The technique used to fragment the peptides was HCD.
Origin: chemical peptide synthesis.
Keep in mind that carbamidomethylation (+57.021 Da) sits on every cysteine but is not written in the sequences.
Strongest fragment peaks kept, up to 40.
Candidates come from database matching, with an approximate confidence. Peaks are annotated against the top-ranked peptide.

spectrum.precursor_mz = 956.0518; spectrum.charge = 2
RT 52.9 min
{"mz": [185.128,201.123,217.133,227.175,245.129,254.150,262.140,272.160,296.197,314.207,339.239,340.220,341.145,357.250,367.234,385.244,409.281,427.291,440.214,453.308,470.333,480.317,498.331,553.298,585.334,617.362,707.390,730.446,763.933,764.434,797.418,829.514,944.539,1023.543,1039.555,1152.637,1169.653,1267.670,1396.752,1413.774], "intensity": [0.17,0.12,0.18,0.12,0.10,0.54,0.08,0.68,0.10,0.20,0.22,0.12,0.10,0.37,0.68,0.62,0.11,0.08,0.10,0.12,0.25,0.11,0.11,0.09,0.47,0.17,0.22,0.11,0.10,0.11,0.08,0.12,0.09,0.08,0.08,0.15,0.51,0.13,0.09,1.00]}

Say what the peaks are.
b2 185.128
internal SL 201.123
internal PF-28 217.133
internal LL 227.175
internal PF 245.129
b3-18 254.150
y2 262.140
b3 272.160
internal SLL-18 296.197
internal SLL 314.207
internal PQD 341.145
a4 357.250
b4-18 367.234
b4 385.244
internal PQDV 440.214
a5 470.333
b5-18 480.317
b5 498.331
internal PQDVI 553.298
y10^2+ 585.334
y5 617.362
y12^2+ 707.390
y6 730.446
y13^2+ 763.933
y13^2+ isotope 764.434
y7 829.514
y8 944.539
y10 1169.653
y12-17 1396.752
y12 1413.774

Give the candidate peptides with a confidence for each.
LASLLPFPQDVINKLDK, probability 99%